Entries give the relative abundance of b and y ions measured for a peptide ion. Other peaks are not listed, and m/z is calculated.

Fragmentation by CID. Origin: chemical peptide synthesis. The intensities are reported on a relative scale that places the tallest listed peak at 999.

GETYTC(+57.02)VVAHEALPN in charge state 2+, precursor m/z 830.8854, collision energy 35
288.119 2 b3
343.198 65 y3
376.190 3 y7^2
414.235 10 y4
451.182 4 b4
475.259 4 y9^2
543.277 10 y5
552.230 21 b5
555.274 4 y10^2
624.272 25 b11^2
659.790 32 b12^2
680.336 58 y6
687.330 9 y12^2
716.332 94 b13^2
737.853 11 y13^2
751.373 40 y7
764.859 156 b14^2
802.375 29 y14^2
811.329 9 b7
850.442 13 y8
910.398 9 b8
949.510 6 y9
981.435 13 b9
1109.541 4 y10
1118.494 8 b10
1210.589 4 y11
1247.536 8 b11
1318.573 155 b12
1431.657 999 b13
1528.710 1 b14

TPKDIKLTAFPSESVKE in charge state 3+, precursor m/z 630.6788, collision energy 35
199.108 17 b2
276.155 94 y2
278.160 1 b5^2
296.153 21 y5^2
327.203 27 b3
339.669 14 y6^2
342.208 23 b6^2
375.224 22 y3
388.195 174 y7^2
398.750 77 b7^2
442.230 120 b4
449.274 105 b8^2
462.256 146 y4
484.792 136 b9^2
497.248 11 y9^2
547.772 16 y10^2
555.314 121 b5
558.327 441 b10^2
591.298 52 y5
604.314 246 y11^2
606.853 50 b11^2
650.369 23 b12^2
668.361 25 y12^2
678.330 137 y6
683.409 92 b6
714.890 86 b13^2
724.903 236 y13^2
758.406 139 b14^2
775.383 999 y7
782.417 95 y14^2
796.493 73 b7
807.940 622 b15^2
846.464 150 y15^2
871.988 150 b16^2
894.991 5 y16^2
897.540 29 b8
922.452 265 y8
968.578 38 b9
993.489 124 y9
1094.536 76 y10
1115.646 101 b10
1207.620 26 y11
1212.699 3 b11
1428.773 3 b13
1448.800 1 y13
1515.805 1 b14
1563.826 1 y14

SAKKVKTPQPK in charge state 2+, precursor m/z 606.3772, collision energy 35
244.166 364 y2
287.171 84 b3
349.713 6 y6^2
372.224 10 y3
372.242 10 b7^2
415.266 171 b4
420.769 12 b8^2
463.295 229 y8^2
469.277 291 y4
484.798 195 b9^2
514.335 502 b5
527.343 606 y9^2
533.324 154 b10^2
562.861 61 y10^2
570.325 600 y5
642.430 246 b6
698.420 612 y6
743.477 146 b7
797.488 999 y7
840.530 39 b8
925.583 559 y8
968.589 490 b9
1065.641 29 b10

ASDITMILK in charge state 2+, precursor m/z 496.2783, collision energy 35
147.113 27 y1
159.076 119 b2
252.664 1 y4^2
260.197 103 y2
274.103 199 b3
303.188 2 y5^2
373.281 81 y3
387.187 241 b4
417.244 61 y7^2
460.760 114 y8^2
488.235 358 b5
504.321 200 y4
605.369 981 y5
619.276 49 b6
718.453 342 y6
732.360 108 b7
833.480 999 y7
845.444 161 b8
920.512 80 y8

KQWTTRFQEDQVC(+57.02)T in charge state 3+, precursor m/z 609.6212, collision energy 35
222.124 1 b3^2
257.161 3 b2
272.648 1 b4^2
280.096 189 y2
323.171 2 b5^2
379.165 21 y3
443.240 4 b3
474.756 5 b7^2
538.785 19 b8^2
544.288 7 b4
591.764 39 y9^2
622.250 11 y5
642.288 6 y10^2
645.336 5 b5
660.820 48 b10^2
692.812 7 y11^2
724.849 270 b11^2
751.293 17 y6
774.384 999 b12^2
801.437 8 b6
849.881 16 y13^2
854.399 961 b13^2
879.351 3 y7
948.505 2 b7
1026.420 3 y8
1076.564 1 b8
1205.606 1 b9
1320.633 2 b10
1384.616 1 y11
1448.692 1 b11

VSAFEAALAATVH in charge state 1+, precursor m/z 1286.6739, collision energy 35
356.193 4 y3
427.230 54 y4
498.267 170 y5
534.256 7 b5
605.293 43 b6
611.351 150 y6
676.330 168 b7
682.388 93 y7
753.425 153 y8
789.414 451 b8
860.451 999 b9
882.468 59 y9
931.488 608 b10
1029.536 79 y10
1032.536 200 b11
1100.573 120 y11
1131.604 133 b12
1187.605 35 y12

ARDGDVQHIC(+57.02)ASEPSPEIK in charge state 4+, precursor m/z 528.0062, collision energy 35
172.090 1 b3^2
195.123 1 y3^2
228.146 3 b2
243.650 27 y4^2
258.114 2 b5^2
260.197 256 y2
287.166 3 y5^2
293.807 3 b8^3
307.648 4 b6^2
331.502 1 b9^3
335.692 826 y6^2
343.172 3 b3
371.678 12 b7^2
384.845 23 b10^3
389.239 8 y3
400.194 15 b4
400.213 15 y7^2
408.524 28 b11^3
437.535 138 b12^3
440.207 6 b8^2
443.729 14 y8^2
456.559 9 y12^3
486.292 107 y4
496.749 39 b9^2
499.245 7 y13^3
512.900 30 b14^3
541.911 51 b15^3
559.263 3 y10^2
573.324 32 y5
574.262 11 b16^3
576.764 65 b10^2
589.617 3 y16^3
612.283 385 b11^2
614.289 26 b6
617.276 10 b17^3
627.960 5 y17^3
654.971 24 b18^3
655.799 217 b12^2
670.377 578 y6
679.993 3 y18^3
684.335 8 y12^2
720.320 999 b13^2
768.847 2 b14^2
799.420 20 y7
812.363 44 b15^2
855.412 1 y15^2
860.889 1 b16^2
879.407 3 b8
886.452 4 y8
957.489 2 y9

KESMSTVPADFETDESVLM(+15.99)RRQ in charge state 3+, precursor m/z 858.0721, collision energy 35
258.145 16 b2
282.128 2 b5^2
303.178 6 y2
345.177 17 b3
360.203 2 y5^2
382.186 2 b7^2
453.253 36 y7^2
459.279 13 y3
466.231 5 b9^2
476.217 23 b4
517.774 113 y8^2
523.745 3 b10^2
563.249 22 b5
575.288 8 y9^2
597.279 5 b11^2
606.314 4 y4
625.812 36 y10^2
664.297 15 b6
690.333 17 y11^2
712.324 22 b13^2
719.398 17 y5
763.365 371 b7
763.867 371 y12^2
769.838 7 b14^2
818.466 31 y6
821.380 40 y13^2
834.359 17 b15^2
860.418 1 b8
877.875 2 b16^2
905.425 999 y15^2
905.499 999 y7
927.409 5 b17^2
931.455 8 b9
954.960 182 y16^2
1005.483 225 y17^2
1034.541 55 y8
1046.482 68 b10
1049.000 427 y18^2
1114.520 127 y19^2
1135.519 19 b20^2
1149.568 87 y9
1158.036 635 y20^2
1193.551 10 b11
1213.570 100 b21^2
1222.557 434 y21^2
1250.616 3 y10
1322.593 9 b12
1379.658 1 y11
1423.641 1 b13
1526.727 7 y12
1538.668 21 b14
1667.710 7 b15
1809.844 1 y15
1966.895 1 b18